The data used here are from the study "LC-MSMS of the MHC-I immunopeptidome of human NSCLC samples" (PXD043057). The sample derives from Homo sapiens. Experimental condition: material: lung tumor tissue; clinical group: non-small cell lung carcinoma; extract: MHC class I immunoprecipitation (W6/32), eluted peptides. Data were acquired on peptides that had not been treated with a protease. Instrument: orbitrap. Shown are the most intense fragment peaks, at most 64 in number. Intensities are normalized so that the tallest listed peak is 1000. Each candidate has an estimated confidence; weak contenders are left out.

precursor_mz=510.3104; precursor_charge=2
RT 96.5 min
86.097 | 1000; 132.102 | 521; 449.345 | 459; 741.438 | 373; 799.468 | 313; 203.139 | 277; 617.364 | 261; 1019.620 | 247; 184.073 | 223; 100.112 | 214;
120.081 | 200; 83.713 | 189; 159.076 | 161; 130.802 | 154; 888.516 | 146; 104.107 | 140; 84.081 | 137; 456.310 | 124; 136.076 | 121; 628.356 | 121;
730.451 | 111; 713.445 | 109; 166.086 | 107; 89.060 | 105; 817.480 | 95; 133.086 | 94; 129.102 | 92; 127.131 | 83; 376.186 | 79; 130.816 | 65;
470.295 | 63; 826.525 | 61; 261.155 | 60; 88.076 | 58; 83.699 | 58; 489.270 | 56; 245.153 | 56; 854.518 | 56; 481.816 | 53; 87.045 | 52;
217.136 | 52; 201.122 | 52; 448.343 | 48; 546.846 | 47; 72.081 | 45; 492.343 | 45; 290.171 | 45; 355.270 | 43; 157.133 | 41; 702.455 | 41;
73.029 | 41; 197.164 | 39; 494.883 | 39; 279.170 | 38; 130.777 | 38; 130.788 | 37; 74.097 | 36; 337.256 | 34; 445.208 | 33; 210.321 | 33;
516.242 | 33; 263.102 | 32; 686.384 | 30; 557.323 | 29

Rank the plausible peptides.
{"KIIDFLSAL": 0.99}

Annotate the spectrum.
y1 132.102
y2 203.139
y3 290.171
b3 355.270
b4 470.295
b5 617.364
b6 730.451
b7 817.480
b8 888.516
b3-H2O 337.256
b7-H2O 799.468
a6 702.455
int. IDF 376.186
int. IIDF 489.270
imm K-NH3 84.081
imm L/I 86.097
imm F 120.081

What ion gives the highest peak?
Ion: imm L/I. m/z: 86.097. Corresponds to the immonium ion of leucine or isoleucine.

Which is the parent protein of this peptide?
DNA mismatch repair protein Msh6 (MSH6, P52701), residues 854 to 862.

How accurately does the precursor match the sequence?
The mass error is 0.0 ppm, as the calculated m/z is 510.3104.

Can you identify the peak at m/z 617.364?
Ion: b5. m/z: 617.364. Corresponds to the first 5 residues (KIIDF), charge 1+.